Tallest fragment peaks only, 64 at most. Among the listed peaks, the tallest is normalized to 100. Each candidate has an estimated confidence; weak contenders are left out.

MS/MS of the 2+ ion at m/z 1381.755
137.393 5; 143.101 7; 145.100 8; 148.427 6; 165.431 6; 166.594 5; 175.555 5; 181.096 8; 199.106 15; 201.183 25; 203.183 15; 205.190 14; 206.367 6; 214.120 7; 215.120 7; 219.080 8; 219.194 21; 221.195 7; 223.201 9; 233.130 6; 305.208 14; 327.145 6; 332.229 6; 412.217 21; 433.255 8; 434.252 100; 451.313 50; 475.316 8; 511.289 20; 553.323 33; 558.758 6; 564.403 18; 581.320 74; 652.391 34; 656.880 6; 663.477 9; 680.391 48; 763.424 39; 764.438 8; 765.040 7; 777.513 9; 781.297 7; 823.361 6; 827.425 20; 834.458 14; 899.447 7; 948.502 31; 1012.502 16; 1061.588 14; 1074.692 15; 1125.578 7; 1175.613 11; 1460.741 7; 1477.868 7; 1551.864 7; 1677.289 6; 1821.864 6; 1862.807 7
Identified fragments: 451.313: y(1) +K[+304.2054], 564.403: y(2) +I, 663.477: y(3) +V, 777.513: y(4) +N, 1074.692: y(7) +PTV, 434.252: b(1) +[+304.2054]-E, 581.320: b(2) +F, 680.391: b(3) +V, 827.425: b(4) +M[+15.9949], 1012.502: b(6) +AN, 1125.578: b(7) +L, 763.424: b(4)-CH4SO, 834.458: b(5)-CH4SO, 948.502: b(6)-CH4SO, 1061.588: b(7)-CH4SO, 553.323: a(2), 652.391: a(3), 181.096: internal PT-H2O, 199.106: internal PT, 214.120: internal VN, 219.080: internal M[+15.9949]A, 412.217: internal PTVN, 511.289: internal PTVNV
What it could be:
* [+304.2054]-EFVM[+15.9949]ANLNTNSFPTVNVIK[+304.2054], probability 0.99
Calculated monoisotopic mass: 2761.4934 Da; Cleavages seen: 11 of 18; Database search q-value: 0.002; Protein: Thioredoxin domain-containing protein (PTTT1_LOCUS42980, A0A8J9TVJ6); Position in protein: 82-100; Observed mass: 2761.495 Da; Order taken from the database: A5-N6, N8-F12, P13-V15

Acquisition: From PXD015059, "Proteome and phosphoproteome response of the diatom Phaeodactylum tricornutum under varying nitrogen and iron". Sampled organism(s): Phaeodactylum tricornutum. Conditions of this sample: material: cells. Cleaved with trypsin. Instrument: LTQ Orbitrap Velos.